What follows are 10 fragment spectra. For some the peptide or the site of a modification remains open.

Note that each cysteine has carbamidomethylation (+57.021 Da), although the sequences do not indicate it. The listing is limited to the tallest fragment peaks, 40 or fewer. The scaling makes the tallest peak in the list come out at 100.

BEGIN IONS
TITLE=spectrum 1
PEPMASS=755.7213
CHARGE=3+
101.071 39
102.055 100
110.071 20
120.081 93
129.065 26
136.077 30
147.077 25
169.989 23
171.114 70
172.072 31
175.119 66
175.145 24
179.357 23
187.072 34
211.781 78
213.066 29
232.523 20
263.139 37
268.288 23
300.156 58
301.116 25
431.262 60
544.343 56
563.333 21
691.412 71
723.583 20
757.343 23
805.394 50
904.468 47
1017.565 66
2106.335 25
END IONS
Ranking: unidentified

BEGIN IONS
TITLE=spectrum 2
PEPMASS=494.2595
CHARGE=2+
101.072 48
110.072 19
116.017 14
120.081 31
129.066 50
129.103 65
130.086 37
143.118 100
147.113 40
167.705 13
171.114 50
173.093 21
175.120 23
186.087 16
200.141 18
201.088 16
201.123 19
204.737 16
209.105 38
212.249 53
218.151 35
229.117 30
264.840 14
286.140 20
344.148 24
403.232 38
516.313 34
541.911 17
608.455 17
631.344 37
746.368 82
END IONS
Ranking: no confident match

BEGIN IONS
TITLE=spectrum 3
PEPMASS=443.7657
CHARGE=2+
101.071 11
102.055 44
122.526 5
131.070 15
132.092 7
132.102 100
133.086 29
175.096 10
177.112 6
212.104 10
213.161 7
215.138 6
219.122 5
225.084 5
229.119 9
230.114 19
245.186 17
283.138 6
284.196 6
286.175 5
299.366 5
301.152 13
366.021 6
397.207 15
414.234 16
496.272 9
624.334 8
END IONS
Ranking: not identified

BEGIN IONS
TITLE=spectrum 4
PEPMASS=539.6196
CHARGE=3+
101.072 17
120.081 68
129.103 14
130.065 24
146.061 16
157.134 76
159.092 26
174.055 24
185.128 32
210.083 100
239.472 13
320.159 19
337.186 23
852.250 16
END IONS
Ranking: not identified

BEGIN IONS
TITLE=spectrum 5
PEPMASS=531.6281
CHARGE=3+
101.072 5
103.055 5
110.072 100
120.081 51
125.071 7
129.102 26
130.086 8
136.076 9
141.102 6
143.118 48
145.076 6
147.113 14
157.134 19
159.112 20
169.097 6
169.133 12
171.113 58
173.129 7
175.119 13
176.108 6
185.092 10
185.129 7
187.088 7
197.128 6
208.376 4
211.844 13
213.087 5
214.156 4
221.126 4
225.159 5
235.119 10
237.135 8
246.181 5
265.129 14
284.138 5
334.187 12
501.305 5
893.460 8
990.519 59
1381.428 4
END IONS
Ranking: {"VAVPVHPWQAGYLR": "55%"}
Peak labels: imm. Q = 101.072 | imm. H = 110.072 | imm. Y = 136.076 | a2 = 143.118 | int(VP-CO) = 169.133 | b2 = 171.113 | y1 = 175.119 | int(VP) = 197.128 | int(HP) = 235.119 | int(VH) = 237.135 | int(PW) = 284.138 | int(PVH) = 334.187 | y7 = 893.460 | y8 = 990.519

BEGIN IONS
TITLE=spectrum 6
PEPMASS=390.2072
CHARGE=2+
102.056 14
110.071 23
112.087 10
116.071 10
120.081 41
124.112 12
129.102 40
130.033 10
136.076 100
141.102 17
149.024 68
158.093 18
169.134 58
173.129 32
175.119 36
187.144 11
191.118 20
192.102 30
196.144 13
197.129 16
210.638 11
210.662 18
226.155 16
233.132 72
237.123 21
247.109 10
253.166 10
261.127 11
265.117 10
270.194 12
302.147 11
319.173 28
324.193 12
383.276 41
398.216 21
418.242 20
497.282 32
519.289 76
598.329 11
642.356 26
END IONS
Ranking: {"M(ox)ITVGSR": "80%"}
Peak labels: imm. R-NH3 = 112.087 | y1-NH3 = 158.093 | y1 = 175.119 | b2-CH4SO = 197.129 | a2 = 233.132 | b2 = 261.127 | y3-NH3 = 302.147 | y3 = 319.173 | y4 = 418.242 | y5 = 519.289

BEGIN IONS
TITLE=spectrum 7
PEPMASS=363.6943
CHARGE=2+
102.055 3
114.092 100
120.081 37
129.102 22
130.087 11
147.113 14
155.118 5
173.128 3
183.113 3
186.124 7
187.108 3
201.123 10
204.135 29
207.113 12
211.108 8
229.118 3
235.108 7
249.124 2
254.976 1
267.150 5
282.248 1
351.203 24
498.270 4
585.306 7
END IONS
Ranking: no reliable match

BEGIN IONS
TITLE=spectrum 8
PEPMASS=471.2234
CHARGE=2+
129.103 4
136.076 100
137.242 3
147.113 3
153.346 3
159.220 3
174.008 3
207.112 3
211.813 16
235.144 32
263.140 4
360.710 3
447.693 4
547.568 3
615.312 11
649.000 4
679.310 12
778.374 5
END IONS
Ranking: none found

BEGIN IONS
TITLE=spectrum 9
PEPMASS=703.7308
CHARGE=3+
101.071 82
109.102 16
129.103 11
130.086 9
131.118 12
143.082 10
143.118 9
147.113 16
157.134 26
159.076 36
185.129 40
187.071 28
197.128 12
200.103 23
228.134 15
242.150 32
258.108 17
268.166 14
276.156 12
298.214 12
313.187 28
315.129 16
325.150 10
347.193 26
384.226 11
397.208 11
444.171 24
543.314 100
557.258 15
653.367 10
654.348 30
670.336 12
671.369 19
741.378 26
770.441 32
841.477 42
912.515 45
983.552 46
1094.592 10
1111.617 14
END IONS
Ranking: no reliable match

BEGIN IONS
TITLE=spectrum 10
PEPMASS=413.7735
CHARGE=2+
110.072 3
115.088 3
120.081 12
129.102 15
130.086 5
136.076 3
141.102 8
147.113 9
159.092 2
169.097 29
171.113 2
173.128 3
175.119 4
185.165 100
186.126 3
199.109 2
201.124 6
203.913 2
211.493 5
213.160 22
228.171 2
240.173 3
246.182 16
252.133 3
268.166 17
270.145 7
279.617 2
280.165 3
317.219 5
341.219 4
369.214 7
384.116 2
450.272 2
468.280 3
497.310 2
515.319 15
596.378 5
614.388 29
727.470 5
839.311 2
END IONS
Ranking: {"VIVTPAVK": "90%"}
Peak labels: y1-H2O = 129.102 | y1-NH3 = 130.086 | int(PA-CO) = 141.102 | y1 = 147.113 | int(PA) = 169.097 | int(AV) = 171.113 | int(VT-CO) = 173.128 | a2 = 185.165 | int(TP) = 199.109 | int(VT) = 201.124 | b2 = 213.160 | y2-H2O = 228.171 | y2 = 246.182 | int(TPA-H2O) = 252.133 | int(PAV) = 268.166 | int(TPA) = 270.145 | y3 = 317.219 | int(VTPA) = 369.214 | y5-H2O = 497.310 | y5 = 515.319 | y6-H2O = 596.378 | y6 = 614.388 | y7 = 727.470

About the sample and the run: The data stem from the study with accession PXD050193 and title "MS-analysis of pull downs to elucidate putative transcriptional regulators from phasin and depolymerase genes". The sample derives from Cupriavidus necator H16. Peptides were produced with trypsin as the protease. MS used: Q Exactive HF. Fragment m/z values are singly charged equivalents where a charge could be assigned, and as recorded otherwise.